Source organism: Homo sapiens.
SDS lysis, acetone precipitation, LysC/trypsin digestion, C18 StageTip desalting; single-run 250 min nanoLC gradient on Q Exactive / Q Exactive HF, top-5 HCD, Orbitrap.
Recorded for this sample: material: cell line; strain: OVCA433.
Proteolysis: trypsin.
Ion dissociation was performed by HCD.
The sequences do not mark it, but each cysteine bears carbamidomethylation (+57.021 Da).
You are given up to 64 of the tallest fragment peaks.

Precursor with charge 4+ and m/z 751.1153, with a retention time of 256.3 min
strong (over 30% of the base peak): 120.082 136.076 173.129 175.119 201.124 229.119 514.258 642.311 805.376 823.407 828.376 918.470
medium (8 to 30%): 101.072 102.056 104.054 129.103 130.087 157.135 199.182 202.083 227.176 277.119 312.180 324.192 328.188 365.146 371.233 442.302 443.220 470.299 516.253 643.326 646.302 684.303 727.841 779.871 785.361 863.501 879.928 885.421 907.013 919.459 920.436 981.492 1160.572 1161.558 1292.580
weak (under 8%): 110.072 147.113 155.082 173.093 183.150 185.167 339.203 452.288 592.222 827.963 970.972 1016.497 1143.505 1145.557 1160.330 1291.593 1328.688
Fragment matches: 175.119 y1 +R; 312.180 y2 +H; 443.220 y3 +M; 514.258 y4 +A; 642.311 y5 +Q; 805.376 y6 +Y; 918.470 y7 +L; 1160.572 y9 +NQ; 1291.593 y10 +M; 646.302 y10²⁺; 727.841 y11²⁺ +Y; 828.376 y13²⁺ +SN; 920.436 y15²⁺ +AI; 970.972 y16²⁺ +T; 201.124 b2 +SL; 371.233 b4 +LG; 470.299 b5 +V; 452.288 b5-H2O; 1328.688 b13-H2O; 173.129 a2; 442.302 a5; 155.082 int. AT-H2O; 173.093 int. AT; 199.182 int. LL-CO; 202.083 int. SN; 227.176 int. LL; 277.119 int. FE; 365.146 int. SNY; 101.072 imm(Q); 102.056 imm(E); 104.054 imm(M); 110.072 imm(H); 120.082 imm(F); 136.076 imm(Y)
ID: SLLGVFEEDATAISNYMNQLYQAMHR (confidence 99%)
Mods: none
Formula: C131H201N35O42S2
Calculated mass: 3000.4110 Da
Intensity explained: 67%
Protein match: DCC-interacting protein 13-alpha (APPL1, Q9UKG1)
Organism: Homo sapiens
Measured neutral mass: 3000.432 Da
Residues the ladder does not order: S1-L2, L3-G4, F6-A10, A12-I13, S14-N15, N18-Q19